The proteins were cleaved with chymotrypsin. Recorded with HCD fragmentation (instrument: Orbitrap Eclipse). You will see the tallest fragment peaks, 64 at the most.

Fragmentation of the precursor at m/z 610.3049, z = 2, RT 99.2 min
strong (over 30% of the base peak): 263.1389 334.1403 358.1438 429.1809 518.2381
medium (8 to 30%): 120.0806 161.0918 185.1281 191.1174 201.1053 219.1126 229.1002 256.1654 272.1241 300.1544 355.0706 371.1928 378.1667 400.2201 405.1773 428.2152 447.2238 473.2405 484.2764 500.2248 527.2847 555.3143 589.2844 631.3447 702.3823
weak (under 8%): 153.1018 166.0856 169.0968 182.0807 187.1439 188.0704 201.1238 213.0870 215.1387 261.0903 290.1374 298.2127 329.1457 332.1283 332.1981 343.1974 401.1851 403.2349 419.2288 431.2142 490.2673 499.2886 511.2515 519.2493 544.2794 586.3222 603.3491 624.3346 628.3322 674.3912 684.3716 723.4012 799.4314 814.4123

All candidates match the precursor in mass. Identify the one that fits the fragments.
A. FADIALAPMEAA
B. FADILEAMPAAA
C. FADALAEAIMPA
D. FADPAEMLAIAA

The peptide is FADIALAPMEAA (A).

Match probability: 99%
Explained peaks: 358.1438 internal-PME | 429.1809 internal-APME | 334.1403 b3 | 272.1241 y3-H2O | 702.3823 b7 | 161.0918 y2 | 631.3447 b6 | 120.0806 imm. F | 371.1928 internal-ADIA | 201.1053 b2-H2O | 219.1126 b2 | 300.1544 internal-ADI | 256.1654 internal-ALA | 191.1174 a2 | 447.2238 b4 | 419.2288 a4 | 674.3912 a7 | 799.4314 b8 | 332.1283 internal-MEA | 298.2127 internal-IAL | 603.3491 a6 | 290.1374 y3 | 684.3716 b7-H2O